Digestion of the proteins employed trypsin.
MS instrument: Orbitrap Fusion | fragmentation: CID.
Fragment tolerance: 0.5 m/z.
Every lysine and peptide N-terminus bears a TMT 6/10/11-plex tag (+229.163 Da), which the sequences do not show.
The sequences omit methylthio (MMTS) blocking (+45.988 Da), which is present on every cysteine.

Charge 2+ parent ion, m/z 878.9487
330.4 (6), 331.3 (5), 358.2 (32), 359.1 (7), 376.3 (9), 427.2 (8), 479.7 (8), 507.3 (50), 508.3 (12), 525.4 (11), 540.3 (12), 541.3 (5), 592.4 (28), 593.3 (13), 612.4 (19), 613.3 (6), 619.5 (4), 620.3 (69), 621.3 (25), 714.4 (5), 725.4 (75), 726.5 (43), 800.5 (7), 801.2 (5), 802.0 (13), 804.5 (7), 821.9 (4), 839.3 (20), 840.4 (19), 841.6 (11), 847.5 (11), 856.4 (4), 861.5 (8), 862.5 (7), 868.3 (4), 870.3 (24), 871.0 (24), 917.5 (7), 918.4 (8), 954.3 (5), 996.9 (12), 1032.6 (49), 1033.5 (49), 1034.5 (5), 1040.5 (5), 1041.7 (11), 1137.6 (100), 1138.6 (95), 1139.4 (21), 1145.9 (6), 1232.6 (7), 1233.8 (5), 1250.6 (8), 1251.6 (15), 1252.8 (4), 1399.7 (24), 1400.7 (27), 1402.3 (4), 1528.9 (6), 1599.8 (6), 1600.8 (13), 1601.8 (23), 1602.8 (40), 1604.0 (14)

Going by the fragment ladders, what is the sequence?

The uncharged mass of the precursor at m/z 878.9487 (2+) is 1755.883 Da.

The y series goes from the C-terminus, and its starting value is water plus a proton (19.018):
y1 376.3: +357.3 = K(+229.16)
y2 525.4: +149.1 = C(+45.99)
y3 612.4: +87.0 = S
y4 725.4: +113.0 = L/I
y5 840.4: +115.0 = D
y7 1040.5: +200.1 = a gap that fits A + E, or L/I + S, or T + V (order open)
y8 1137.6: +97.1 = P
y9 1250.6: +113.0 = L/I
y10 1399.7: +149.1 = C(+45.99)
Delta (MH+ - last y): 357.2 = Q with the terminal +229.16

b series, read from the N-terminus, beginning at a proton (1.007):
b1 358.2: +357.2 = Q with the terminal +229.16
b2 507.3: +149.1 = C(+45.99)
b3 620.3: +113.0 = L/I
b5 804.5: +184.2 = a gap that fits A + L/I, or P + S (order open)
b6 917.5: +113.0 = L/I
b7 1032.6: +115.1 = D
b9 1232.6: +200.0 = a gap that fits A + E, or L/I + S, or T + V (order open)
Subtract the last b ion from the whole peptide (MH+, less water): 506.3 = a gap that fits C(+45.99) + K(+229.16) (order open)

From b 804.5, y 1040.5 and the neutral mass: 87.1 = S

We match the spectrum to QCLPSLDLSCK, calculated mass 1755.880 Da. These steps cannot tell L from I.

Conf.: confident
Matched peaks: y1 = 376.3; y2 = 525.4; y3 = 612.4; y4 = 725.4; y5 = 840.4; y7 = 1040.5; y8 = 1137.6; y9 = 1250.6; y10 = 1399.7; b1 = 358.2; b2 = 507.3; b3 = 620.3; b5 = 804.5; b6 = 917.5; b7 = 1032.6; b9 = 1232.6; y9-NH3 = 1233.8; a1 = 330.4; a3 = 592.4; parent-H2O++ = 870.3; b1 M+1 = 359.1; b2 M+1 = 508.3; y3 M+1 = 613.3; b3 M+1 = 621.3; y4 M+1 = 726.5; y5 M+1 = 841.6; y10 M+1 = 1400.7